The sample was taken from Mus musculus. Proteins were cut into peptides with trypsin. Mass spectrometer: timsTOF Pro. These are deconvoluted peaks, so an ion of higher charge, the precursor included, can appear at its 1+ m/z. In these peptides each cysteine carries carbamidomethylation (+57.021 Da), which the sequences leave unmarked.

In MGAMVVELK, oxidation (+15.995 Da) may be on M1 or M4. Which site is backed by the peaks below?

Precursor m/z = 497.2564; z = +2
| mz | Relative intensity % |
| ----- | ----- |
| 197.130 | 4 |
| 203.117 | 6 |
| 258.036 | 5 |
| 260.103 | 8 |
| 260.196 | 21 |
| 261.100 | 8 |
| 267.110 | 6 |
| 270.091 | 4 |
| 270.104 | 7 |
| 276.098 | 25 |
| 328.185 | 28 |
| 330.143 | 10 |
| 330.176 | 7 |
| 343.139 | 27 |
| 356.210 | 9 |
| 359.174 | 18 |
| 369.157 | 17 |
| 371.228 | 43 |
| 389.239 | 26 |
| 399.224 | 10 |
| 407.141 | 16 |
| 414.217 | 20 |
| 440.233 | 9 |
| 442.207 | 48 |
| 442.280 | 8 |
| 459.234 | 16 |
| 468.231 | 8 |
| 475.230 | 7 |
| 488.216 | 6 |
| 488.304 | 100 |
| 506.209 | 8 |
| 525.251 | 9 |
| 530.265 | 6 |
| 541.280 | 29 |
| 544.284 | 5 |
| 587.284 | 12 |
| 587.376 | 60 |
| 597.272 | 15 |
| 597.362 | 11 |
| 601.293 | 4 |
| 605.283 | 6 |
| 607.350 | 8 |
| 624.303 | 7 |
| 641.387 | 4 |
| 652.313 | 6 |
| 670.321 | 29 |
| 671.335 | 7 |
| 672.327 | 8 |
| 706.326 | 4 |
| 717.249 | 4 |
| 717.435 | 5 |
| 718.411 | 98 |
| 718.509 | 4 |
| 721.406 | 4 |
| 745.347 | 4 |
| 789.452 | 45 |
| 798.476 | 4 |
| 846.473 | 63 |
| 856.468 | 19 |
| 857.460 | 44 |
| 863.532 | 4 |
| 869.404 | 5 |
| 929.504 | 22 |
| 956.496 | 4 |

The peptide is M[+15.9949]GAMVVELK, with the modification on M1. Placement on M1 fits y6 at 718.411, y7 at 789.452 and y8 at 846.473; placement on M4 does not.

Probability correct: 99%
Peak annotations: y2 260.196, b3 276.098, int VVE 328.185, int GAMV 359.174, y3-H2O 371.228, y3 389.239, b4 407.141, b5-CH4SO 442.207, y4 488.304, b5 506.209, b6-CH4SO 541.280, y5 587.376, b6 605.283, b7-CH4SO 670.321, y6 718.411, y7 789.452, y8 846.473